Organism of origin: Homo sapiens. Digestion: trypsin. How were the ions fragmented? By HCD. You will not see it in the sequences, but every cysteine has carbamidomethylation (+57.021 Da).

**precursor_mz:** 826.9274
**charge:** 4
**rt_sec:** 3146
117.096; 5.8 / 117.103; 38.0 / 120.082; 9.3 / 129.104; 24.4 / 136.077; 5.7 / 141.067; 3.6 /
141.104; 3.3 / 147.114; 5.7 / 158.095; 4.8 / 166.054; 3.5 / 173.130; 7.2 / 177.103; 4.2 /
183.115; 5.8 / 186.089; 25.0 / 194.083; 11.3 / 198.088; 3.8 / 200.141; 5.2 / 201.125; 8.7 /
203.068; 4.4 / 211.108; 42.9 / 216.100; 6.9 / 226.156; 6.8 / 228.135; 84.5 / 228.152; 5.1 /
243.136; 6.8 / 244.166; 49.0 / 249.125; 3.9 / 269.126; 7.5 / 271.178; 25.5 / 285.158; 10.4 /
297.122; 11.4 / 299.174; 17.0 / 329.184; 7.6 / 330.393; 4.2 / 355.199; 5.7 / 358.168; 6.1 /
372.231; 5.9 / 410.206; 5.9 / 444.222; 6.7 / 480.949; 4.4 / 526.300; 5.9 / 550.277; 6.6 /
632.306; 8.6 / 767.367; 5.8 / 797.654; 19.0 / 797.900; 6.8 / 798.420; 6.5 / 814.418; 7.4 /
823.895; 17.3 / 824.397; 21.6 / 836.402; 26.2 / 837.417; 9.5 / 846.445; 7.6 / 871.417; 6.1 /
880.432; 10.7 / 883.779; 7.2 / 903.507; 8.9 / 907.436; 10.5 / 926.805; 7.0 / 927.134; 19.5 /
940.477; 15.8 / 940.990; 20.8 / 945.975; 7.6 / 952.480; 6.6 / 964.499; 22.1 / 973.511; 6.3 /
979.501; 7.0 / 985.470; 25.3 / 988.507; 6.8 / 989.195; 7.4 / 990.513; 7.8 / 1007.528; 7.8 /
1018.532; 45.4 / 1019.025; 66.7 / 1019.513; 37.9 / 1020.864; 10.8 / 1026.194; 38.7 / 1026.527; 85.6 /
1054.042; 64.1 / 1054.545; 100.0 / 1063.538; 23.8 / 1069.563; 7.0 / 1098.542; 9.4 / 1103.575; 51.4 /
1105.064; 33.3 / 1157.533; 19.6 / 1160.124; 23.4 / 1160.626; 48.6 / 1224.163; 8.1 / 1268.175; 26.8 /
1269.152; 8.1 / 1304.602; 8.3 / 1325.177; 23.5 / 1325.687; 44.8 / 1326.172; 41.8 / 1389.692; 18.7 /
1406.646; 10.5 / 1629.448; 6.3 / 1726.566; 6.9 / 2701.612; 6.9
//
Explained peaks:
| m/z | ion |
|---|---|
| 147.114 | y1 |
| 244.166 | y2 |
| 372.231 | y3 |
| 632.306 | y5 |
| 836.402 | y7 |
| 907.436 | y8 |
| 1157.533 | y10 |
| 1304.602 | y11 |
| 767.367 | y13^2+ |
| 940.477 | y16^2+ |
| 1018.532 | y18^2+ |
| 1054.042 | y19^2+ |
| 1103.575 | y20^2+ |
| 1160.124 | y21^2+ |
| 1224.163 | y22^2+ |
| 1325.177 | y24^2+ |
| 883.779 | y24^3+ |
| 1389.692 | y25^2+ |
| 926.805 | y25^3+ |
| 964.499 | y26^3+ |
| 1026.194 | y29^3+ |
| 228.135 | b2 |
| 285.158 | b3 |
| 526.300 | b6 |
| 985.470 | b10 |
| 1098.542 | b11 |
| 1325.687 | b14 |
| 129.104 | y1-H2O |
| 226.156 | y2-H2O |
| 355.199 | y3-NH3 |
| 211.108 | b2-NH3 |
| 200.141 | a2 |
| 186.089 | internal QG |
| 198.088 | internal SQ-H2O |
| 203.068 | internal DS |
| 216.100 | internal SQ |
| 243.136 | internal LE |
| 249.125 | internal TF |
| 299.174 | internal GGAL |
| 329.184 | internal SQL |
| 120.082 | Imm-F |
| 136.077 | Imm-Y |
| 927.134 | y25^3+ M+1 |
| 1019.025 | y18^2+ M+1 |
| 1026.527 | y29^3+ M+1 |
| 1054.545 | y19^2+ M+1 |
| 1160.626 | y21^2+ M+1 |
Peptide call: VQGGALEDSQLVAGVAFKKTFSYAGFEMQPK picked at isotope +1
Assignment confidence: 90%
Modified residues: none; Formula: C150H231N37O45S; Intensity explained: 66%; From protein: T-complex protein 1 subunit eta (CCT7, Q99832)